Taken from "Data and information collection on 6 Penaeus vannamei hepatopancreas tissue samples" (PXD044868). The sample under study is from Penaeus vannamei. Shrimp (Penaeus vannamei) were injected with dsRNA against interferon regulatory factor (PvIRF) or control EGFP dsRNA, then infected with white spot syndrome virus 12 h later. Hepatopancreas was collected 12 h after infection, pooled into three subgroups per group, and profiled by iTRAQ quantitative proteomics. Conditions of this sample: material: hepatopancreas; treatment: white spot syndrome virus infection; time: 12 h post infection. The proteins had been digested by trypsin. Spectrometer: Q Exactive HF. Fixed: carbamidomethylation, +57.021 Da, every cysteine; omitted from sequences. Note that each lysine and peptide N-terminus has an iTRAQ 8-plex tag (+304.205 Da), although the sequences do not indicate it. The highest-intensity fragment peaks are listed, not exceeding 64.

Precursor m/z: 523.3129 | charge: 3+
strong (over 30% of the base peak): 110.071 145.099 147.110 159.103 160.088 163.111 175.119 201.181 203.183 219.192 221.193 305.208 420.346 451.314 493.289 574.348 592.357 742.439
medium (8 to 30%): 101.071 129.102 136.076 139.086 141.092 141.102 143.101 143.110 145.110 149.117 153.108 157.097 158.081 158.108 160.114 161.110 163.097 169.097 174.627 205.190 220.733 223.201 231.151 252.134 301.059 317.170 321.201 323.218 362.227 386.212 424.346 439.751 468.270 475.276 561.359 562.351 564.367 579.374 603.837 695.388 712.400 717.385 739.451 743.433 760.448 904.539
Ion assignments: 451.314 [y1]; 742.439 [b5-18]; 592.357 [b3]; 493.289 [b2]; 574.348 [b3-18]; 579.374 [y2]; 475.276 [b2-18]; 562.351 [y2-17]; 101.071 [imm. Q]; 564.367 [a3]; 760.448 [b5]; 561.359 [y2-18]
ID: TSVPATQQK
Confidence: confident, 99%
Formula: C54[13C]14H118N18[15N]2O21
Calculated mass: 1566.9191 Da
Protein match: Putative plasminogen activator inhibitor 1 RNA-binding protein-like isoform X4 (C7M84_002480, A0A3R7PPQ9)
Position in protein: 70-78
Precursor neutral mass: 1566.917 Da
Stretches of unproven order: T1-S2, P4-A5, T6-Q7